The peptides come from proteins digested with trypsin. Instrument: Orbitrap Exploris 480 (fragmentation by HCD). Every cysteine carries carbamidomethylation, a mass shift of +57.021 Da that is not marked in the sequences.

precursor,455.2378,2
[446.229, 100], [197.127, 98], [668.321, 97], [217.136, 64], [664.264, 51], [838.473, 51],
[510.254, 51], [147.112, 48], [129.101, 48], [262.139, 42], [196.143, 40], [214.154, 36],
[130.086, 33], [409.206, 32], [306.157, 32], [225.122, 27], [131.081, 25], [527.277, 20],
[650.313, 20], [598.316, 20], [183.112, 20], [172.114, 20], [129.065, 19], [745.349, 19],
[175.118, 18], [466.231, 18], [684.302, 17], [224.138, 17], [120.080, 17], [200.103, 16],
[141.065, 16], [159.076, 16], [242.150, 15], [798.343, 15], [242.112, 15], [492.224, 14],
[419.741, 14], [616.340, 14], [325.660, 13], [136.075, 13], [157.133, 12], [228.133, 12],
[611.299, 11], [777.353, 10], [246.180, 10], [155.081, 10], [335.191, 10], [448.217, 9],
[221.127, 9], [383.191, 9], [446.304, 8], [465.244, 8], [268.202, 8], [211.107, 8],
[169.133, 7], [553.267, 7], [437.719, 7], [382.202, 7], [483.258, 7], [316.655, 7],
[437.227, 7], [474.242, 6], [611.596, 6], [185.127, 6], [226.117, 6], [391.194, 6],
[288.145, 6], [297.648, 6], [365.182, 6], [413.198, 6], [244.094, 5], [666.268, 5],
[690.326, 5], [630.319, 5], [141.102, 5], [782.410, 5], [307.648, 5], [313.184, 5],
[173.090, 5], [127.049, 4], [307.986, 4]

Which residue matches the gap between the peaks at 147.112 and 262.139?
The gap comes to 115.027. The residue that fits is aspartate (D), residue mass 115.027.

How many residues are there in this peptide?
Residue count: 8.

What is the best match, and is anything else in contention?
QLGTTFDK (99%)

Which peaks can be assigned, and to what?
120.080 -> immonium F, 129.101 -> y1-H2O, 130.086 -> y1-NH3, 131.081 -> int GT-CO, 141.065 -> int GT-H2O, 147.112 -> y1, 159.076 -> int GT, 214.154 -> a2, 224.138 -> b2-H2O, 225.122 -> b2-NH3, 242.150 -> b2, 262.139 -> y2, 306.157 -> y5++, 325.660 -> y6-H2O++, 383.191 -> b4-NH3, 391.194 -> y3-H2O, 409.206 -> y3, 446.229 -> precursor-H2O++, 483.258 -> b5-H2O, 510.254 -> y4, 611.299 -> y5, 630.319 -> b6-H2O, 650.313 -> y6-H2O, 668.321 -> y6, 745.349 -> b7-H2O

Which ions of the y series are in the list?
y1, y2, y3, y4, y5 and y6.